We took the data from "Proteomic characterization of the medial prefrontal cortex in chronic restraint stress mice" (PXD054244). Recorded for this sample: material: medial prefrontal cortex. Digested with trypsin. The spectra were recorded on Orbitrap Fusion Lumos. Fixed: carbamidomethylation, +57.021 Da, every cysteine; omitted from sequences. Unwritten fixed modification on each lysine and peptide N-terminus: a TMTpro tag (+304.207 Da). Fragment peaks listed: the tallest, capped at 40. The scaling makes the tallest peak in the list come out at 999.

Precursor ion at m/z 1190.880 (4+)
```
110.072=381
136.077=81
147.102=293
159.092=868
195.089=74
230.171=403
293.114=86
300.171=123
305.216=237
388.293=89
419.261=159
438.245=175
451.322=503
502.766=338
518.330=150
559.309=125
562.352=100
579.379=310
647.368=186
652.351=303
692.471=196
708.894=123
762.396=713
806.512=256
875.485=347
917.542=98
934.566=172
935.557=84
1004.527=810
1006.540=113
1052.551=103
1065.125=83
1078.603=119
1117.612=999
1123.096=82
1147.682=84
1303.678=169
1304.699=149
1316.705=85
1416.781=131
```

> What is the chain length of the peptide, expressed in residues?
Number of residues: 33.

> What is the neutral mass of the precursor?
Taking the proton mass 1.00728 off the m/z and then multiplying by 4 gives 4759.491 Da.

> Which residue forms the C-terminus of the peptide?
Lysine [K].

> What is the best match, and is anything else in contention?
NVEDIELWLYEVEGHLASDDYGKDLTNVQNLQK (very strong)

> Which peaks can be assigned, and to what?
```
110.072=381 [imm H]
136.077=81 [imm Y]
147.102=293 [?]
159.092=868 [imm W]
195.089=74 [internal-GH]
230.171=403 [?]
293.114=86 [internal-YE]
300.171=123 [internal-LW]
305.216=237 [tag ion]
388.293=89 [?]
419.261=159 [b1+]
438.245=175 [?]
451.322=503 [y1+]
502.766=338 [?]
518.330=150 [b2+]
559.309=125 [?]
562.352=100 [y2-NH3+]
579.379=310 [y2+]
647.368=186 [b3+]
652.351=303 [?]
692.471=196 [y3+]
708.894=123 [?]
762.396=713 [b4+]
806.512=256 [y4+]
875.485=347 [b5+]
917.542=98 [y5-NH3+]
934.566=172 [y5+]
935.557=84 [?]
1004.527=810 [b6+]
1006.540=113 [?]
1052.551=103 [?]
1065.125=83 [y13++]
1078.603=119 [?]
1117.612=999 [b7+]
1123.096=82 [?]
1147.682=84 [y7+]
1303.678=169 [b8+]
1304.699=149 [?]
1316.705=85 [?]
1416.781=131 [b9+]
```

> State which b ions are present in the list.
b1, b2, b3, b4, b5, b6, b7, b8 and b9.

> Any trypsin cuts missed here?
Yes; the enzyme missed 1, after K23.

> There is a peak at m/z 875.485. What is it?
At m/z 875.485: b5+, corresponding to the first 5 residues (NVEDI), charge 1+.

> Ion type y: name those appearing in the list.
y1, y2, y3, y4, y5, y7 and y13.